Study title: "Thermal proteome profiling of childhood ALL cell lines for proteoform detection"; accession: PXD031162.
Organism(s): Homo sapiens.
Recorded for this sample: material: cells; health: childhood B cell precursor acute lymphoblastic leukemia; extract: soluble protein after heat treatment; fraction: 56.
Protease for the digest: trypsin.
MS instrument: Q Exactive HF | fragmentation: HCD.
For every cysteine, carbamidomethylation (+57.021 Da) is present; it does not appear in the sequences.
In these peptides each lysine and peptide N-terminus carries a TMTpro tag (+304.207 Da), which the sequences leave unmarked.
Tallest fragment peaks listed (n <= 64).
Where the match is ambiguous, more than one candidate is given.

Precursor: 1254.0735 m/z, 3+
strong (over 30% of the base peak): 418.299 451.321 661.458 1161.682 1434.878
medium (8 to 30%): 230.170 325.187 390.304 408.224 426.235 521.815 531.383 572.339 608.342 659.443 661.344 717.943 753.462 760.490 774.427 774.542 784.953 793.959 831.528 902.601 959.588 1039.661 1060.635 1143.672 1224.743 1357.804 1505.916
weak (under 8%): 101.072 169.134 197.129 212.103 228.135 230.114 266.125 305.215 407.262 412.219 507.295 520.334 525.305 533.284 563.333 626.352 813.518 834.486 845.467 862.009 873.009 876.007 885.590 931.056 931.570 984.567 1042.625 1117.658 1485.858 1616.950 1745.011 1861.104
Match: IIQTAQTTPVQTVTIVQQAPLGQHQLPIK [99%]
Modifications: only the fixed ones; Monoisotopic mass: 3759.1908 Da; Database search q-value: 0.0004; Source protein: Forkhead box protein K2 (FOXK2, Q01167); Neutral mass: 3759.199 Da; Residues whose order the peaks leave open: P9-V10, T12-I15, V16-Q18, P20-L21, G22-Q23, P27-I28
Fragment ions: y1 +K 451.32 | y3 +PI 661.46 | y4 +L 774.54 | y5 +Q 902.60 | y6 +H 1039.66 | y6++ 520.33 | y8 +GQ 1224.74 | y10 +PL 1434.88 | y10++ 717.94 | y11 +A 1505.92 | y11++ 753.46 | y14 +VQQ 1861.10 | y14++ 931.06 | b1 +I 418.30 | b2 +I 531.38 | b3 +Q 659.44 | b4 +T 760.49 | b5 +A 831.53 | b6 +Q 959.59 | b7 +T 1060.64 | b8 +T 1161.68 | b10 +PV 1357.80 | b11 +Q 1485.86 | y12-NH3 1616.95 | y13-NH3 1745.01 | y13-NH3++ 873.01 | b5-H2O 813.52 | b7-H2O 1042.63 | b8-H2O 1143.67 | a1 390.30 | PV-CO internal 169.13 | PV internal 197.13 | QT-H2O internal 212.10 | VQ internal 228.14 | QT internal 230.11 | QH internal 266.13 | PVQ internal 325.19 | TPVQ internal 426.24 | PVQTV internal 525.31 | PLGQH internal 533.28 | PVQTVT internal 626.35 | PLGQHQ internal 661.34 | Imm-Q 101.07 | whole tag 305.22